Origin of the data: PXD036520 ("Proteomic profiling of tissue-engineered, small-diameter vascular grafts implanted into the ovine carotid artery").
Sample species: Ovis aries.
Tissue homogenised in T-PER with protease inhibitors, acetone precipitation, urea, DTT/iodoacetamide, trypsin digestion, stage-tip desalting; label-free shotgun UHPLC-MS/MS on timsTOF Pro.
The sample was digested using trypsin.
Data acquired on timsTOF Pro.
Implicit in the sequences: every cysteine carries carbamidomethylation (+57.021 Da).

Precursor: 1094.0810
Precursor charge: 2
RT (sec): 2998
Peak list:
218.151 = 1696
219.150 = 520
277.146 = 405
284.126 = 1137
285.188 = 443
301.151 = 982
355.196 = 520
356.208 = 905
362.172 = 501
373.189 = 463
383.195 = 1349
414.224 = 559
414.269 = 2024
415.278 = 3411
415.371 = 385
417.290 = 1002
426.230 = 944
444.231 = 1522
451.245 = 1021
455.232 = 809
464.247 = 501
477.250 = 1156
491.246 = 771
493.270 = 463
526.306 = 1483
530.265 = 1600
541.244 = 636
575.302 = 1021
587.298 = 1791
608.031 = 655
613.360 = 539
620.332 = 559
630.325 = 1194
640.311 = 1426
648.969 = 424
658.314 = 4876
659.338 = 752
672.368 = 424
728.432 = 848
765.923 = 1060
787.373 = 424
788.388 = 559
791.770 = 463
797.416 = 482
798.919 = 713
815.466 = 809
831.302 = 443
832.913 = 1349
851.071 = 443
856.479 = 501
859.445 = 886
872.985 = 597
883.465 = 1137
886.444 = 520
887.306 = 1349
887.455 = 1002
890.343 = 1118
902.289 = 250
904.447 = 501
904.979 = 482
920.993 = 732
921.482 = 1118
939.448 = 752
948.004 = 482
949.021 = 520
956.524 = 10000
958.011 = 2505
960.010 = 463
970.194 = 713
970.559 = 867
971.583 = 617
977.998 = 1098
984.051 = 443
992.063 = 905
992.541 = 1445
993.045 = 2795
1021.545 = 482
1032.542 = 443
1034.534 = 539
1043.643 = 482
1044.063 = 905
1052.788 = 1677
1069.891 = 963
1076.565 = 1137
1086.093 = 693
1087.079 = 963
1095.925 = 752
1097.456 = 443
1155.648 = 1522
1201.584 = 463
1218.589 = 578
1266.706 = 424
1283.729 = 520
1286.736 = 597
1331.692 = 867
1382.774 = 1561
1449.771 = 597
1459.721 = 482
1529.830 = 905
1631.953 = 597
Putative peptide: GFAPADVFVQWLQKGEPVAK (confidence 99%)
Mods: none
Chemical formula: C104H155N25O27
Error: -2.3 ppm
Share of listed intensity explained: 36%
Protein match: Ig mu chain C region (JEQ12_008126, A0A835ZX73)
Protein positions: 419-438
Species: Ovis aries
Neutral mass: 2186.147 Da
Fragment ions: 218.15 [y2], 414.27 [y4], 728.43 [y7], 856.48 [y8], 1155.65 [y10], 1283.73 [y11], 1382.77 [y12], 1529.83 [y13], 956.52 [y17(2+)], 373.19 [b4], 444.23 [b5], 658.31 [b7], 904.45 [b9], 1218.59 [b11], 1331.69 [b12], 1459.72 [b13], 887.46 [b16(2+)], 1266.71 [y11-17], 948.00 [y17-17(2+)], 541.24 [b6-18], 640.31 [b7-18], 787.37 [b8-18], 886.44 [b9-18], 1201.58 [b11-17], 630.33 [a7], 362.17 [int(DVF)]